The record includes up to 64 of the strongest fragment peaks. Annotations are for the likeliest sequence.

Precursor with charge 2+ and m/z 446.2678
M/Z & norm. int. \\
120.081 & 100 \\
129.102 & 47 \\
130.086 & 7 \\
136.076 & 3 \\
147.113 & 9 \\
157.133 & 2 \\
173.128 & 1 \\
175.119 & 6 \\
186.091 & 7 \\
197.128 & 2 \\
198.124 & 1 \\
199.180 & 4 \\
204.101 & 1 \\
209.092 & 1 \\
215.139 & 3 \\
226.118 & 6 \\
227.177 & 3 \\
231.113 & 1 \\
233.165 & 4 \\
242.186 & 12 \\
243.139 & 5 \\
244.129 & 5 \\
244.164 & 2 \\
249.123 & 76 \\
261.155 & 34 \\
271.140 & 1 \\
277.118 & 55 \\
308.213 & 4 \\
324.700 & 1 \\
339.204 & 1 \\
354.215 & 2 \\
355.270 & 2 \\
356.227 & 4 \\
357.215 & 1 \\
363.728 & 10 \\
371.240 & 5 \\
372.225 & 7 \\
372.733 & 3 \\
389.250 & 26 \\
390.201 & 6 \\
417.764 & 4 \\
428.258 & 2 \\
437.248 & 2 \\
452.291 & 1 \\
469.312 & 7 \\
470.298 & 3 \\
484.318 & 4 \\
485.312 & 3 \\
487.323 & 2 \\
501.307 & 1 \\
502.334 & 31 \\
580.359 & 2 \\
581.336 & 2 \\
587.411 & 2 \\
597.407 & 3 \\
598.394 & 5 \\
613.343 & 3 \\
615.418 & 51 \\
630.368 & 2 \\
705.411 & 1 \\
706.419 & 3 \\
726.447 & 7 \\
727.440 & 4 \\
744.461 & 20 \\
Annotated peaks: y1 = 147.113, y2 = 261.155, y3 = 389.250, y4 = 502.334, y5 = 615.418, y5++ = 308.213, y6 = 744.461, y6++ = 372.733, b2 = 277.118, b3 = 390.201, y1-H2O = 129.102, y1-NH3 = 130.086, y2-NH3 = 244.129, y3-H2O = 371.240, y3-NH3 = 372.225, y4-NH3 = 485.312, y5-NH3 = 598.394, y6-H2O = 726.447, y6-NH3 = 727.440, y6-H2O++ = 363.728, a2 = 249.123, internal IL-CO = 199.180, internal IL = 227.177, internal LK = 242.186, internal ILK = 355.270, internal LKN = 356.227, internal ILKN = 469.312, immonium F = 120.081
Peptide call: FEILKNK
Est. probability: 0.99
Not ruled out: n/a
PTMs: none
Molecular formula: C42H70N10O11
Monoisotopic mass: 890.5226 Da
Matched intensity: 86%

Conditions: Experimental condition: run type: standard. Fragmented using HCD. These are synthetic peptides, not a digest.